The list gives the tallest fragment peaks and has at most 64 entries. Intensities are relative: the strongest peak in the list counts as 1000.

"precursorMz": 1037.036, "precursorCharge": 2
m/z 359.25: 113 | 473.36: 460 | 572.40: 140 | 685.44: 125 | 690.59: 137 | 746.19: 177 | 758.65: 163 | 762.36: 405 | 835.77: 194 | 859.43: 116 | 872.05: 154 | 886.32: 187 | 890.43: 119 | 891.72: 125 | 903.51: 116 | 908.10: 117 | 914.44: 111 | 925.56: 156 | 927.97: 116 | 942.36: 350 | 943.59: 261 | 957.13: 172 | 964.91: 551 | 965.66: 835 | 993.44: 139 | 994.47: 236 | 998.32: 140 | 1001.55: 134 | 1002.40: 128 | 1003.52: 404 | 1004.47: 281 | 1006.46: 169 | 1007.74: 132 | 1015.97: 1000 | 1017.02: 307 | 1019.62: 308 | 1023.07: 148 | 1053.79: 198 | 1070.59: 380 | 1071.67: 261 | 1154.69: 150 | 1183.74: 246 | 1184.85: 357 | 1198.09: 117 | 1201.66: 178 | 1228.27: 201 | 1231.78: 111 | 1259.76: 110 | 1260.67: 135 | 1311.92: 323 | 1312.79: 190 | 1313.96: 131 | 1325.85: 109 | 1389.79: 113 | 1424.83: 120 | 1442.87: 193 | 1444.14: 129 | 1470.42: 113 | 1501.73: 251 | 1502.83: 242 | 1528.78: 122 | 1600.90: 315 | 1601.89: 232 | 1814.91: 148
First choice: (+43.01)-TGTAEQMQIQQEIVNVLK
Chance of being right: 0.85
Lower-ranked matches: none of these, probability 0.15
Modified residues: carbamylation on the N-terminus | Chemical formula: C87H149N25O31S | Intensity explained: 40% | Backbone bonds with an ion: 10 of 17 | Source protein: Iron-sulfur cluster carrier protein (salA, P50863) | Residues: 50-67 | Taxon: Bacillus subtilis | Order not shown by the fragments: G2-Q6, V16-K18
Annotation: 359.25 -> y3, 473.36 -> y4, 572.40 -> y5, 685.44 -> y6, 762.36 -> b7, 890.43 -> b8, 925.56 -> y8-NH3, 964.91 -> y17 2+, 1003.52 -> b9, 1004.47 -> b9 isotope, 1070.59 -> y9, 1071.67 -> y9 isotope, 1183.74 -> y10, 1259.76 -> b11, 1311.92 -> y11, 1312.79 -> y11 isotope, 1424.83 -> y12-H2O, 1442.87 -> y12, 1501.73 -> b13, 1502.83 -> b13 isotope, 1600.90 -> b14, 1601.89 -> b14 isotope

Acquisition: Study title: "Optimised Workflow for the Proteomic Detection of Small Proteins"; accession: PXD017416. organism=Bacillus subtilis subsp. subtilis str. 168. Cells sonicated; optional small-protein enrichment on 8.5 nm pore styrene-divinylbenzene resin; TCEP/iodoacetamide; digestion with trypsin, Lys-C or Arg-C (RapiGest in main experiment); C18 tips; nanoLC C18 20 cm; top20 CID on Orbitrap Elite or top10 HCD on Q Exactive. Sample details: strain: 168 trp+; material: cells; extract: Lys-C digest; method: LTQ Orbitrap Elite, CID. Digestion of the proteins employed trypsin. Fragmented using CID. Fragment m/z values are accurate only to about 0.5.